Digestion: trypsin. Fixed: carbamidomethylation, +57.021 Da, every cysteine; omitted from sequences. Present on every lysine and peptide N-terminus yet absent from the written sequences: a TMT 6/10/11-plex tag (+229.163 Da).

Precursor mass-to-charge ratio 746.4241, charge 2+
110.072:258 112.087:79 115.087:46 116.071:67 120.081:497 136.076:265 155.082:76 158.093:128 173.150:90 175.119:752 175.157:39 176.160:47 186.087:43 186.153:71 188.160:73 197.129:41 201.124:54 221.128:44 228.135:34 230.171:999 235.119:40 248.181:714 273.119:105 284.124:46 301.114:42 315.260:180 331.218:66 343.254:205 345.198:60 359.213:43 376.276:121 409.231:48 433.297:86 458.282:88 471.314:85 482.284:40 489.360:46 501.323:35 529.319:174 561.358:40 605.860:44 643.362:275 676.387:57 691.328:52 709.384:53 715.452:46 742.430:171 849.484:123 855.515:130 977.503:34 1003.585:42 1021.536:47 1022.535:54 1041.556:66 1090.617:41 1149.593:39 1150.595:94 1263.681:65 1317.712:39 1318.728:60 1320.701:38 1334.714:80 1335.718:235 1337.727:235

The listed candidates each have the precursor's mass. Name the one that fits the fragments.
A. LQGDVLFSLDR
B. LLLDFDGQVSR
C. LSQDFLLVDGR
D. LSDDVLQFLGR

A. The matched b and y ions number 9 for A, 5 for B, 4 for C and 4 for D.

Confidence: 99%
Peak assignments: 112.087 -> immonium R-NH3 | 120.081 -> immonium F | 158.093 -> y(1)-NH3 | 175.119 -> y(1) | 230.171 -> whole tag | 273.119 -> y(2)-NH3 | 301.114 -> QGD internal | 315.260 -> a(1) | 343.254 -> b(1) | 471.314 -> b(2) | 643.362 -> b(4) | 742.430 -> b(5) | 849.484 -> y(7) | 855.515 -> b(6) | 1021.536 -> y(9) | 1022.535 -> y(9) isotope | 1149.593 -> y(10)